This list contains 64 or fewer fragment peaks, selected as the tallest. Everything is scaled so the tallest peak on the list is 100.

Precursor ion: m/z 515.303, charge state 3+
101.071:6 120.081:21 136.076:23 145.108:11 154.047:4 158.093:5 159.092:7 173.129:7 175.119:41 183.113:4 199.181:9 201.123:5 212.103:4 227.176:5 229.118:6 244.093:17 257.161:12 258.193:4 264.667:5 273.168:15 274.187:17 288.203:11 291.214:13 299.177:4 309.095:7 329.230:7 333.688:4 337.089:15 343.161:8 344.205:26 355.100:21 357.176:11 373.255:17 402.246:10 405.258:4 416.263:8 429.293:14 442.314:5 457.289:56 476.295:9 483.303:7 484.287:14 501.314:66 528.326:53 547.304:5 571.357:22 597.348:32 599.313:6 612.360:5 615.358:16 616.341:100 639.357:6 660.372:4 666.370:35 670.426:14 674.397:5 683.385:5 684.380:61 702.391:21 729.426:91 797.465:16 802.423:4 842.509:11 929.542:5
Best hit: [+144.1021]-QALASSILDQVVR (0.99)
PTMs: an iTRAQ 4-plex tag on the N-terminus
Formula: C64[13C]3H118N19[15N]O21
Intensity explained: 73%
Bonds covered: 12 of 12
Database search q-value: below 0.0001
Taxon: Mus musculus
Observed mass: 1542.887 Da
Fragment assignments: 101.07 immonium Q | 145.11 tag ion | 158.09 y1-NH3 | 173.13 internal SI-CO | 175.12 y1 | 183.11 internal SI-H2O | 199.18 internal IL-CO | 201.12 internal SI | 227.18 internal IL | 229.12 internal LD | 244.09 internal DQ | 257.16 y2-NH3 | 273.17 b1 | 274.19 y2 | 343.16 internal DQV | 344.21 b2 | 357.18 internal LDQ | 373.26 y3 | 429.29 a3 | 457.29 b3 | 483.30 y4-H2O | 484.29 y4-NH3 | 501.31 y4 | 528.33 b4 | 597.35 b5-H2O | 599.31 y5-NH3 | 615.36 b5 | 616.34 y5 | 674.40 a6 | 684.38 b6-H2O | 702.39 b6 | 729.43 y6 | 797.47 b7-H2O | 842.51 y7 | 929.54 y8

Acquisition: The sample was sourced from Mus musculus. Digestion was done with trypsin. Data were collected on Q Exactive.